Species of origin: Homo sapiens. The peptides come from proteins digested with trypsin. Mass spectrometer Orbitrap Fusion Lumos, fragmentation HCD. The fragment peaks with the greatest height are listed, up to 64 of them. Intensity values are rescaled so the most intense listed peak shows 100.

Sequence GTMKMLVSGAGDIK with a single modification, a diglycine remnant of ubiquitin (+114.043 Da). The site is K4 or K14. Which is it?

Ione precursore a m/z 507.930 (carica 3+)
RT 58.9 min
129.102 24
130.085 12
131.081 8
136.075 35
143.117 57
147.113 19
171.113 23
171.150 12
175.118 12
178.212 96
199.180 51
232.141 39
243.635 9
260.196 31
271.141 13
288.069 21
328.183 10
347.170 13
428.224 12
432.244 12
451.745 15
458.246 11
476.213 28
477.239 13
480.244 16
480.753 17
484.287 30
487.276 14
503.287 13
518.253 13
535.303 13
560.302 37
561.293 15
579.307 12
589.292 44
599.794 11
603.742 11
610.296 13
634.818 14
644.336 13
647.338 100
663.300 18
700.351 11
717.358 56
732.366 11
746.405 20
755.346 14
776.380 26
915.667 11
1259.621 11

Answer: K4 (GTMK(+114.04)MLVSGAGDIK). Localization to K4 is in line with y2 at 260.196, y6 at 560.302 and y7 at 647.338; localization to K14 is not.

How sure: 99%
Ions assigned: 647.338 y7 | 560.302 y6 | 260.196 y2 | 776.380 b6 | 129.102 y1-H2O | 746.405 y8 | 147.113 y1 | 663.300 b5 | 503.287 y5 | 432.244 y4 | 130.085 y1-NH3 | 243.635 y5-NH3(2+) | 131.081 a2